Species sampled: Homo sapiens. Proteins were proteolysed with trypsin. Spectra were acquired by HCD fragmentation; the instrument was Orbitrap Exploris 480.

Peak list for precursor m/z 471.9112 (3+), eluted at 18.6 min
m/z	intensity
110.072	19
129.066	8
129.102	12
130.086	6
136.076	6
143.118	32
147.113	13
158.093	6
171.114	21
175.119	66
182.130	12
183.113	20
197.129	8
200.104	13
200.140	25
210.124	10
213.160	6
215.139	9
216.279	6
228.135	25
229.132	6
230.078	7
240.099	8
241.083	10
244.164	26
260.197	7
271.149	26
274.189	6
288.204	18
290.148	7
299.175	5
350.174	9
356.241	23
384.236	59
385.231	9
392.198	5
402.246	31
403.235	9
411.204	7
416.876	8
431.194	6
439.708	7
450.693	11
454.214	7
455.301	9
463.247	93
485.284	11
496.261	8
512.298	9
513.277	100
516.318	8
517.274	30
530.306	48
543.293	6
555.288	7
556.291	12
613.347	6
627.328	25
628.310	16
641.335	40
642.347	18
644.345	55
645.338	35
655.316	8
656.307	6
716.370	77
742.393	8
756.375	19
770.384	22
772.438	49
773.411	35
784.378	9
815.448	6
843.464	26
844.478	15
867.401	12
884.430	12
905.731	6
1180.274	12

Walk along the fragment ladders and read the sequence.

The precursor's neutral mass is 1412.712 Da, given m/z 471.9112 and charge 3+.

The y ions, taken from the C-terminus, build up from water plus a proton (19.018):
y1 175.119: +156.101 = R
y2 288.204: +113.085 = L/I
y3 402.246: +114.042 = N
y4 530.306: +128.060 = Q
y5 644.345: +114.039 = N
Taking the last y ion from MH+ leaves 769.37 = an unassigned stretch

b series | from N-terminus | start H+ (1.007):
b2 271.149: +270.142 = possibly N + R
b3 384.236: +113.087 = L/I
b4 513.277: +129.041 = E
b5 641.335: +128.058 = Q
b6 770.384: +129.049 = E
b7 884.430: +114.046 = N

Partial sequence: <gap 270.142>LEQENQNLR. L = Leu or Ile.

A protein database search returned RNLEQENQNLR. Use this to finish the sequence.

270.142 Da is RN, whose residues add up to 270.144.
Whole peptide: calculated 1412.712 Da, measured 1412.712.

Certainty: 0.99
Labelled peaks: b_4 (513.277), y_1 (175.119), b_3 (384.236), y_5 (644.345), y_4 (530.306), b_5 (641.335), y_3 (402.246), b_2 (271.149), y_5-NH3 (627.328), a_3 (356.241), b_6 (770.384), y_6-NH3 (756.375), y_2 (288.204), b_7 (884.430), b_7-NH3 (867.401), a_4 (485.284), y_4-H2O (512.298), b_4-NH3 (496.261), y_1-NH3 (158.093)